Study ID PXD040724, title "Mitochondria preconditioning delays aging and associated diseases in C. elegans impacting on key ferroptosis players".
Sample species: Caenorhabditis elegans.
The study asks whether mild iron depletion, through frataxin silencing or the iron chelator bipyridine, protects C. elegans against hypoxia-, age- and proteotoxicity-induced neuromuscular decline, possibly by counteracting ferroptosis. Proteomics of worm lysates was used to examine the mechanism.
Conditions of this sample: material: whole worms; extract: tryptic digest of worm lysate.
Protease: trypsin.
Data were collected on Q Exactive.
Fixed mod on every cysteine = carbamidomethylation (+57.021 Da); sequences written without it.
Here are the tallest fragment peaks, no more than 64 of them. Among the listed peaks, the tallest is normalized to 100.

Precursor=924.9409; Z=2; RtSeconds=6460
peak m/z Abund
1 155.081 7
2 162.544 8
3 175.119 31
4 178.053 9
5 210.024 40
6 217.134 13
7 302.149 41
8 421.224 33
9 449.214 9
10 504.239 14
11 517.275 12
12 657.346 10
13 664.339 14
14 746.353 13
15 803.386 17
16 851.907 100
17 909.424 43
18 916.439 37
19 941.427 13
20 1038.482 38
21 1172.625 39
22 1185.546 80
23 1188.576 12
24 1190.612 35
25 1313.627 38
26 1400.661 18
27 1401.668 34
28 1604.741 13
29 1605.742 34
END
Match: FPGFSKFEYIEAEER
Confidence: secure, 99%
Lower-ranked matches: none
Mods: none
Molecular formula: C87H121N19O26
Calculated monoisotopic mass: 1847.8730 Da
Cleavages seen: 10 of 14
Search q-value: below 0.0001
Precursor neutral mass: 1847.867 Da
Residues the ladder does not order: F1-P2, I10-E11, A12-E14
Labelled peaks:
m/z 1185.546: y9
m/z 909.424: y7
m/z 302.149: b3
m/z 1038.482: y8
m/z 1313.627: y10
m/z 916.439: precursor-17^2
m/z 175.119: y1
m/z 1400.661: y11
m/z 504.239: y4
m/z 664.339: b6
m/z 217.134: a2
m/z 1604.741: y13
m/z 746.353: y6
m/z 517.275: int PGFSK
m/z 449.214: b4
m/z 155.081: int PG